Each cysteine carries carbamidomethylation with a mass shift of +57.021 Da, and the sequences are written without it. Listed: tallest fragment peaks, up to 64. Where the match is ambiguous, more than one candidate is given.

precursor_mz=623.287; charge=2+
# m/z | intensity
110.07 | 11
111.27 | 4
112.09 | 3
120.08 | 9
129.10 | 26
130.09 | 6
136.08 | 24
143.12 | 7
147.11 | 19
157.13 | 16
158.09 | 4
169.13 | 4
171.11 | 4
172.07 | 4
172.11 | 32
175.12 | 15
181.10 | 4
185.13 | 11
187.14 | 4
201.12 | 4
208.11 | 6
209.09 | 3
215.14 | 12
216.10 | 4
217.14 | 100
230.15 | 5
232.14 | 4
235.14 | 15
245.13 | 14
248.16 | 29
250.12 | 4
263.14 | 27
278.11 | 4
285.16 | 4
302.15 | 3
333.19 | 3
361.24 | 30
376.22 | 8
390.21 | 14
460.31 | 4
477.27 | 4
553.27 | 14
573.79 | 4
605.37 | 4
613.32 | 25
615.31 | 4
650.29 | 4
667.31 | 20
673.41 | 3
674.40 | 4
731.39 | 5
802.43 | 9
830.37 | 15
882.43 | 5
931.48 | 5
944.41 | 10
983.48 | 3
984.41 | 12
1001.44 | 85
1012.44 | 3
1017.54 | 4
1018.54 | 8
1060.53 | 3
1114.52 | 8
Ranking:
* MIGNYNYGTGR, probability 0.99
Mods: none | Cleavages seen: 10 of 10 | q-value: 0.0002 | Observed mass: 1244.559 Da
Annotation:
m/z 112.09: imm R-17
m/z 136.08: imm Y
m/z 143.12: int(IG-28)
m/z 158.09: y1-17
m/z 171.11: int(IG)
m/z 172.07: int(GN)
m/z 175.12: y1
m/z 216.10: int(GTG)
m/z 217.14: a2
m/z 232.14: y2
m/z 245.13: b2
m/z 250.12: int(NY-28)
m/z 278.11: int(NY)
m/z 285.16: int(IGN)
m/z 302.15: b3
m/z 333.19: y3
m/z 390.21: y4
m/z 553.27: y5
m/z 650.29: y6-17
m/z 667.31: y6
m/z 830.37: y7
m/z 944.41: y8
m/z 984.41: y9-17
m/z 1001.44: y9
m/z 1114.52: y10

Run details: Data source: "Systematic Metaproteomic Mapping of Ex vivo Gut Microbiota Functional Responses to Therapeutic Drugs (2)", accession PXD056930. Experimental condition: organism: human gut metagenome; material: feces (ex vivo cultured gut microbiota). The proteins had been digested by trypsin. Instrument: Orbitrap Exploris 480 (fragmentation by HCD).